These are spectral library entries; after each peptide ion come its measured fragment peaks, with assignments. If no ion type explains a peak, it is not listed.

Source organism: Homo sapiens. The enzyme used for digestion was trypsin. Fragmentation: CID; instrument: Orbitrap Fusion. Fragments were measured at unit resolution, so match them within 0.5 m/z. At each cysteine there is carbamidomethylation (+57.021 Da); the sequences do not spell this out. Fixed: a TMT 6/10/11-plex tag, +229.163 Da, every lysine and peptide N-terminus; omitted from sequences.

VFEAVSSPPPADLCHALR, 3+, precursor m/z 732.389
[
(575.45,128) = y(10)^2
(605.33,44) = b(3)
(623.99,999) = y(11)^2
(676.35,116) = b(4)
(711.08,93) = y(13)^2
(769.26,37) = y(6)
(775.31,81) = b(5)
(862.25,64) = b(6)
(909.76,136) = b(15)-H2O^2
(931.31,239) = b(7)-H2O
(932.39,63) = b(7)-H2O iso1
(949.32,203) = b(7)
(1010.93,37) = b(17)^2
(1052.26,69) = y(9)
(1149.28,143) = y(10)
(1150.44,68) = y(10) iso1
(1246.37,46) = y(11)
]
Confidence in the match: very strong